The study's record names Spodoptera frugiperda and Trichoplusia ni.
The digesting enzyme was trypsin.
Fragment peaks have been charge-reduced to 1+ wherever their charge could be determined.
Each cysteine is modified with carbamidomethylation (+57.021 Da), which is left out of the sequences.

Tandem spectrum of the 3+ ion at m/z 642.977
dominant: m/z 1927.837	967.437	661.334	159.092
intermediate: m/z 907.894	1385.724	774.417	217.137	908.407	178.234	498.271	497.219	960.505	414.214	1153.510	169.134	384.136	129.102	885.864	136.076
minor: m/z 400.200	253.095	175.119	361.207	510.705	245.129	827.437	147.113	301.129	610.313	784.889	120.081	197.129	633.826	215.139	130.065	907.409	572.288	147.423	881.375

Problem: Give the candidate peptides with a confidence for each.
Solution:
1. IMDHIQNDWLYHVDK (very high)

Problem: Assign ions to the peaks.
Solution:
- y(1)+, 147.113
- y(3)+, 361.207
- y(4)+, 498.271
- y(5)+, 661.334
- y(6)+, 774.417
- y(7)+, 960.505
- y(14)++, 907.409
- b(2)+, 245.129
- b(4)+, 497.219
- b(5)+, 610.313
- b(8)+, 967.437
- b(9)+, 1153.510
- y(1)-H2O+, 129.102
- a(2)+, 217.137
- internal-DH, 253.095
- internal-YH, 301.129
- internal-MDH, 384.136
- internal-YHV, 400.200
- internal-LYH, 414.214
- Imm-Y, 136.076
- Imm-W, 159.092

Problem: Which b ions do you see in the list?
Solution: b2, b4, b5, b8 and b9.

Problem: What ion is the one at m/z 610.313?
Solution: Assignment for m/z 610.313: b(5)+, i.e. the first 5 residues (IMDHI), charge 1+.